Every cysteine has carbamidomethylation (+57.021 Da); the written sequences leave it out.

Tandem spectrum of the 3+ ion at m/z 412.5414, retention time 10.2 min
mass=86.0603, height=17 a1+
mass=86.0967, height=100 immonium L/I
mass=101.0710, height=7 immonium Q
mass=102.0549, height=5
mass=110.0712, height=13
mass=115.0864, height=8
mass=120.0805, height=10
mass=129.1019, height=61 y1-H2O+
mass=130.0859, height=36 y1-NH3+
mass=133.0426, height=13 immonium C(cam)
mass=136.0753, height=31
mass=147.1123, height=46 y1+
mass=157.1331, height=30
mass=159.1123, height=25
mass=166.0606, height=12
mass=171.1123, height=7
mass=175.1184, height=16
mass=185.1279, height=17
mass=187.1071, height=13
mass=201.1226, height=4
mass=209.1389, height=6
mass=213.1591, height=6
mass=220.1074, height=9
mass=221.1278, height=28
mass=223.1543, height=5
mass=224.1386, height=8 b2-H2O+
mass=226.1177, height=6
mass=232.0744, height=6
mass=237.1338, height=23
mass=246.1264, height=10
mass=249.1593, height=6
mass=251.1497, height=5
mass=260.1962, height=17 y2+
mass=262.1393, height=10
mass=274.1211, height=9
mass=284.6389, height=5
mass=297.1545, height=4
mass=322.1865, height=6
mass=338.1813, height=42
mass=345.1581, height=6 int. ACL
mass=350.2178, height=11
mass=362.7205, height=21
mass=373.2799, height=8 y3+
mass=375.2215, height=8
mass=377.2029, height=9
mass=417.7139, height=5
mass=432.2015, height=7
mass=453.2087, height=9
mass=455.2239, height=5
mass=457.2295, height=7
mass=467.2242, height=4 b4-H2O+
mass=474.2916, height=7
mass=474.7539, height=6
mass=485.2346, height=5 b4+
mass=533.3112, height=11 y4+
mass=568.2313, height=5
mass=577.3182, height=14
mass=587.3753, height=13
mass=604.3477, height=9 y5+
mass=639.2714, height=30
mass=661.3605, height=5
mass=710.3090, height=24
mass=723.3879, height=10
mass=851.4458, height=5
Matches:
#1 [+42.0106]-AKQDM[+15.9949]ACLLK: 0.85
PTMs: acetylation on the N-terminus and oxidation on M5; Formula: C51H90N14O17S2; Error: -2.1 ppm; Backbone bonds with an ion: 6 of 9

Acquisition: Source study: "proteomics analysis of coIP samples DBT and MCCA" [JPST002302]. The sample was prepared from Mus musculus. The protein sample was treated with trypsin for digestion. The fragmentation method was HCD, and the measurements were made on Q Exactive.